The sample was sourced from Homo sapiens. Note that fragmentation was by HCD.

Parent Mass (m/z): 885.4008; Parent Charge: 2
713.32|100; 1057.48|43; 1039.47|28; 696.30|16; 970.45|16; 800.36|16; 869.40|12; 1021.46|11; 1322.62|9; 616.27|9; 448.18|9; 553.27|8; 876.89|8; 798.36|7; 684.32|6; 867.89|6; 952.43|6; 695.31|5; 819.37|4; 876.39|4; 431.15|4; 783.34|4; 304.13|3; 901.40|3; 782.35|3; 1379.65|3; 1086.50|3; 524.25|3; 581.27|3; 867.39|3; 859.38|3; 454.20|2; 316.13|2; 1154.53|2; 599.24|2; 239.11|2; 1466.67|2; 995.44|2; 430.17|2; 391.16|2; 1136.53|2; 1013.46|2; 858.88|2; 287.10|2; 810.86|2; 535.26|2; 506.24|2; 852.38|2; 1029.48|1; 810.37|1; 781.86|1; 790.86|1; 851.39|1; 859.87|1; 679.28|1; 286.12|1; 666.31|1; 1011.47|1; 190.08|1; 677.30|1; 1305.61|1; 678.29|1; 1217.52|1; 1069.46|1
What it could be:
1. THTNVMNATSPPAGSNGN [0.99]
Modifications: none
Formula: C70H112N24O28S
Theoretical neutral mass: 1768.7799 Da
Matched intensity: 90%
Bonds covered: 14 of 17
Protein: WD repeat-containing protein 20 (WDR20, Q8TBZ3)
Protein positions: 399-416
Peak assignments: 190.08 is y2, 239.11 is b2, 286.12 is y3-H2O, 287.10 is y3-NH3, 304.13 is y3, 316.13 is internal GSNG, 391.16 is y4, 430.17 is y5-H2O, 431.15 is y5-NH3, 448.18 is y5, 454.20 is b4, 524.25 is internal PPAGSN, 535.26 is b5-H2O, 553.27 is b5, 599.24 is y7-NH3, 616.27 is y7, 666.31 is b6-H2O, 684.32 is b6, 695.31 is y8-H2O, 696.30 is y8-NH3, 713.32 is y8, 781.86 is b16-H2O(2+), 782.35 is y9-H2O, 783.34 is y9-NH3, 790.86 is b16(2+), 798.36 is b7, 800.36 is y9, 810.37 is b17-H2O(2+), 810.86 is b17-NH3(2+), 819.37 is b17(2+), 851.39 is b8-H2O, 852.38 is b8-NH3, 869.40 is b8, 876.39 is precursor-H2O(2+), 876.89 is precursor-NH3(2+), 901.40 is y10, 952.43 is b9-H2O, 970.45 is b9, 1029.48 is a10, 1039.47 is b10-H2O, 1057.48 is b10, 1069.46 is y12-NH3, 1136.53 is b11-H2O, 1154.53 is b11, 1217.52 is y13, 1322.62 is b13, 1379.65 is b14, 1466.67 is b15